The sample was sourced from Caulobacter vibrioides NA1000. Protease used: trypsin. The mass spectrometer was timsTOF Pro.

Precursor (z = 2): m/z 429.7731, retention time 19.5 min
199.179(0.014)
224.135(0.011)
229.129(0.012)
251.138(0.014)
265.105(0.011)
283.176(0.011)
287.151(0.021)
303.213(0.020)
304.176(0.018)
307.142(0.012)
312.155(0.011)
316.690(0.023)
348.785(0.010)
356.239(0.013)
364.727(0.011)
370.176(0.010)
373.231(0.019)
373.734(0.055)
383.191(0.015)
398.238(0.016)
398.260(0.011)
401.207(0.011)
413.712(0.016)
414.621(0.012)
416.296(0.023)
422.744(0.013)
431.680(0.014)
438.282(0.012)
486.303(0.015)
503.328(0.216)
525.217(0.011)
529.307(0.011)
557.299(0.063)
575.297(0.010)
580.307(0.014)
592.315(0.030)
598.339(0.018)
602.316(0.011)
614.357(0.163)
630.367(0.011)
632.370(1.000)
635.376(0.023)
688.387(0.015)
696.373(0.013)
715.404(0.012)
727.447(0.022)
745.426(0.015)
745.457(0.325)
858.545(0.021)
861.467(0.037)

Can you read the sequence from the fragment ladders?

The precursor at m/z 429.7731, charge 2+, has a neutral mass of 857.532 Da.

The y ions, taken from the C-terminus, build up from water plus a proton (19.018):
y2 303.213: +284.195 = maybe K + R; order not shown
y3 416.296: +113.083 = L/I
y4 503.328: +87.032 = S
y5 632.370: +129.042 = E
y6 745.457: +113.087 = L/I
Last y -> MH+ (whole peptide): 113.08 = L/I

These singly charged ions give only part of the sequence: LLESL(284.195 Da). L is written for L/I.

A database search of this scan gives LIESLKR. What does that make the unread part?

Gap 284.195 -> KR (284.196)
The peptide's calculated mass is 857.533 Da.

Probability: 0.99
Labelled peaks: 199.179: a2+ | 303.213: y2+ | 316.690: y5++ | 373.231: y6++ | 416.296: y3+ | 486.303: y4-NH3+ | 503.328: y4+ | 614.357: y5-H2O+ | 632.370: y5+ | 727.447: y6-H2O+ | 745.457: y6+